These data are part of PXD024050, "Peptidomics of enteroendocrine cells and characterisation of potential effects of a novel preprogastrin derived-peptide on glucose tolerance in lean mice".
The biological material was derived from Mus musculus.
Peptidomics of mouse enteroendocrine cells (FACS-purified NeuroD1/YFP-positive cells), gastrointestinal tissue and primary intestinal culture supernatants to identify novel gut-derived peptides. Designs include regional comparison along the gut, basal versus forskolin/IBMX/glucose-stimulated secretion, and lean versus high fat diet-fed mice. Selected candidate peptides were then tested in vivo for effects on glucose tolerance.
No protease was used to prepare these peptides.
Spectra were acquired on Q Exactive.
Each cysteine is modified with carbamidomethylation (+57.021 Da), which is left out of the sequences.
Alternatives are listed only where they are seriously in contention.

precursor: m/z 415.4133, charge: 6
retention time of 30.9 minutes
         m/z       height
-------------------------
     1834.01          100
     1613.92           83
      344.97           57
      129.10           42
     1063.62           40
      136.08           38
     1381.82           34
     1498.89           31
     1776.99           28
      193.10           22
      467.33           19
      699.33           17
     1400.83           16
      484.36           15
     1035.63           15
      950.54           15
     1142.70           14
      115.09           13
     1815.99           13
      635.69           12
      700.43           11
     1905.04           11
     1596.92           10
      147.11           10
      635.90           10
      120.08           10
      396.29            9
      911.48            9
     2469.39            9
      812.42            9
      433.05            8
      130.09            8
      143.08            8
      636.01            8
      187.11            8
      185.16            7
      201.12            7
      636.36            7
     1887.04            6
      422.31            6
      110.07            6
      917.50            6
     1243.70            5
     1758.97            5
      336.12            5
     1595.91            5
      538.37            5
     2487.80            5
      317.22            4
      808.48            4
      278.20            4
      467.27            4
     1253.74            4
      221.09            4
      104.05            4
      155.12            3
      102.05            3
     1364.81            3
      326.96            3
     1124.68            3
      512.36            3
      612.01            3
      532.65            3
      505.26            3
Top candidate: KKALAAAGYDVEKNNSRIKLGLK, firm, 99%
Error: +1.1 ppm
Backbone bonds with an ion: 12 of 22
Order not shown by the fragments: A3-A5, N14-L20, G21-L22
Identified fragments: imm. E = 102.05, int(AA-CO) = 115.09, b2 2+ = 129.10, y1-NH3 = 130.09, imm. Y = 136.08, int(AA) = 143.08, y1 = 147.11, int(GY-CO) = 193.10, int(GY) = 221.09, y3 = 317.22, int(GYD) = 336.12, a5 = 484.36, b5 = 512.36, y16 3+ = 612.01, y17 3+ = 635.69, y11 2+ = 635.90, y12 2+ = 700.43, y16 2+ = 917.50, y10-H2O = 1124.68, y10 = 1142.70, y12-H2O = 1381.82, y13 = 1498.89, y14-H2O = 1595.91, y14 = 1613.92, y15-H2O = 1758.97, y15 = 1776.99, y16-H2O = 1815.99, y16 = 1834.01, y17-H2O = 1887.04, y17 = 1905.04